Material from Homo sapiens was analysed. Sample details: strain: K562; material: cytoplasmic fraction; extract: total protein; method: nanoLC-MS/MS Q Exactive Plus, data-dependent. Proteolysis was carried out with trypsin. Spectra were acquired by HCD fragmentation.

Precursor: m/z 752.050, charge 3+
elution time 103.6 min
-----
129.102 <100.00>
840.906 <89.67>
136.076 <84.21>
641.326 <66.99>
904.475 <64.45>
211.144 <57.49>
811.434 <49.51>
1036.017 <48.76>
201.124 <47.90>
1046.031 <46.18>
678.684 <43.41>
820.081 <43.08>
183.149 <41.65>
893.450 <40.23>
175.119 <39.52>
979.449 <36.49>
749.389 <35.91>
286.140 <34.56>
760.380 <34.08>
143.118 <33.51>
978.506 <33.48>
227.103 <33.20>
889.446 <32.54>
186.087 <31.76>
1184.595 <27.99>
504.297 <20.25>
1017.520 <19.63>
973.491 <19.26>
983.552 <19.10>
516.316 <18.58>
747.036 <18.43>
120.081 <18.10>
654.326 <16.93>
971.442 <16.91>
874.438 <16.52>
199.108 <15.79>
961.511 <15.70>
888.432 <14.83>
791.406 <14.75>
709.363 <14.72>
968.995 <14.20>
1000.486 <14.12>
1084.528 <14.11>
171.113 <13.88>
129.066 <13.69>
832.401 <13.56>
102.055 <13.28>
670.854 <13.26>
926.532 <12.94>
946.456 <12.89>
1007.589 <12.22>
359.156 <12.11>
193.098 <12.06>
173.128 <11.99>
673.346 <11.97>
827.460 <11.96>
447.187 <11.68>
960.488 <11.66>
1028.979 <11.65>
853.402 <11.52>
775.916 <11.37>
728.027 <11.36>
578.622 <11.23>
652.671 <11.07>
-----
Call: YGPEWARLPPAQQDEIIDR
Match confidence: 99%
Close rivals: -
Chemical formula: C101H152N28O31
Monoisotopic mass: 2253.1178 Da
Matched intensity: 34%
Taxon: Homo sapiens
Measured neutral mass: 2253.128 Da
Residues whose order the peaks leave open: R7-L8, P10-Q12, D14-E15, I16-D18
Annotation:
136.076: immonium Y
641.326: y11++
904.475: y15++
811.434: y14++
1046.031: y18++
678.684: y17+++
175.119: y1
760.380: y6
1184.595: y10
1017.520: y17++
973.491: b8
516.316: y4
888.432: y7
968.995: y16++
102.055: immonium E
193.098: a2
447.187: b4
960.488: y16-NH3++
775.916: y13++